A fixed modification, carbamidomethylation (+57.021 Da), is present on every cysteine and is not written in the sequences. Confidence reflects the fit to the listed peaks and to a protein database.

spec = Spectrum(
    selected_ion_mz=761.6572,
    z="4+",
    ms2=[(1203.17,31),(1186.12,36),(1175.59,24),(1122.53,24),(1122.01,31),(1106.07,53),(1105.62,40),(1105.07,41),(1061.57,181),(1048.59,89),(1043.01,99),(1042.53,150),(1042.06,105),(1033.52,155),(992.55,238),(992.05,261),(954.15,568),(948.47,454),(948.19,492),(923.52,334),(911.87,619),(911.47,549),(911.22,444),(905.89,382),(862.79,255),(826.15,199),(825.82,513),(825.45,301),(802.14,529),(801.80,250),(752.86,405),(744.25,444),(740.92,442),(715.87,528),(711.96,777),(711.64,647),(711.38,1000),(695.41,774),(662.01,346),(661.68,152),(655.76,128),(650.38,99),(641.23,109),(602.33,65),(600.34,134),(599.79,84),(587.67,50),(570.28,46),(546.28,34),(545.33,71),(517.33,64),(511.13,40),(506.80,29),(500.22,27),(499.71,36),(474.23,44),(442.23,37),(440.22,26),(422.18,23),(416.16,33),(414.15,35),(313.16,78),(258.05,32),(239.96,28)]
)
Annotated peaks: y4 474.23 | y7 +QEA 802.14 | y9^2 +PL 506.80 | y12^2 +YRV 715.87 | y16^2 923.52 | y17^2 +H 992.05 | y17^3 661.68 | y18^2 +I 1048.59 | y19^2 +L 1105.07 | y21^3 +GH 801.80 | y22^3 +A 825.45 | y24^3 +EQ 911.22 | b3 +AIQ 313.16 | b4 +E 442.23 | b5 +Q 570.28 | b6 +A 641.23 | b9 +GHL 948.19 | b10 +I 1061.57 | b11^2 +H 599.79 | b12^2 +T 650.38 | a10 1033.52
Candidates, best first:
#1 AIQEQAGHLIHTSNLYRVPLQEALGER [almost certain]
Modifications: none
Explained intensity: 30%
Backbone bonds with an ion: 13 of 26
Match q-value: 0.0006
Protein match: Acetylornithine aminotransferase (argD, A0A1E7YK30)
Species: Acidithiobacillus caldus
Residues the ladder does not order: A1-Q3, G7-H8, S13-L15, Y16-V18, P19-L20, Q21-A23, L24-R27

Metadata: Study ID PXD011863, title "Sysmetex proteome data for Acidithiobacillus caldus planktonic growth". Sample source (organism): Acidithiobacillus caldus. Recorded for this sample: material: planktonic cells. Enzyme: trypsin. Instrument | LTQ Orbitrap Elite. The fragment scans are low resolution (about ±0.5 m/z).